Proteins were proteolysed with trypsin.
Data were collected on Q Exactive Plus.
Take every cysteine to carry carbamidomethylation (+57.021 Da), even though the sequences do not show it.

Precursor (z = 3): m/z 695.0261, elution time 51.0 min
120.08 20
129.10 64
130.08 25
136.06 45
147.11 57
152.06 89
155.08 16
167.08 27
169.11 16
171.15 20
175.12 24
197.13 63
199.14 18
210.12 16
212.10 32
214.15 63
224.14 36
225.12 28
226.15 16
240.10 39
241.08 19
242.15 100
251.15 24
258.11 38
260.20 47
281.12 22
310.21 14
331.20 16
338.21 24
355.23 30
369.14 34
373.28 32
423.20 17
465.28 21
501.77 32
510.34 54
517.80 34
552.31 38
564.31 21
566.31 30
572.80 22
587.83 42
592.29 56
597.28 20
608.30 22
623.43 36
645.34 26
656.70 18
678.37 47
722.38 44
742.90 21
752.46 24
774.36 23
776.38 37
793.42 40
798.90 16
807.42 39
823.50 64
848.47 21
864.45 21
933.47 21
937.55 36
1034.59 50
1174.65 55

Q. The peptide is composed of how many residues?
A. 18 amino acid residues.

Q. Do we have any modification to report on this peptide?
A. Yes, it is modified: phosphorylation on S9.

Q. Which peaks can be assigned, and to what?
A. 147.11 -> y1 +K, 260.20 -> y2 +L, 373.28 -> y3 +I, 510.34 -> y4 +H, 752.46 -> y6 +EI, 823.50 -> y7 +A, 937.55 -> y8 +N, 1034.59 -> y9 +P, 517.80 -> y9++, 242.15 -> b2 +QL, 355.23 -> b3 +I, 130.08 -> y1-NH3, 552.31 -> y10-H3PO4++, 592.29 -> y10-H2O++, 1174.65 -> y11-H3PO4, 587.83 -> y11-H3PO4++, 224.14 -> b2-H2O, 225.12 -> b2-NH3, 338.21 -> b3-NH3, 465.28 -> b4-H2O, 722.38 -> b6-H2O, 793.42 -> b7-H2O, 864.45 -> b8-H2O, 214.15 -> a2, 212.10 -> PN internal, 240.10 -> QE-H2O internal, 251.15 -> IH internal, 258.11 -> QE internal

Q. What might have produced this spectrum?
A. QLIQEQAAS[+79.9663]PNAEIHILK
Reliability: 0.99

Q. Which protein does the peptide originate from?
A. Kinesin-like protein KIF22 (KIF22, Q14807), residues 535 to 552.

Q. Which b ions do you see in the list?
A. b2 and b3.

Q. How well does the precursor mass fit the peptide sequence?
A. The error is +2.6 ppm relative to the theoretical m/z of 695.0243.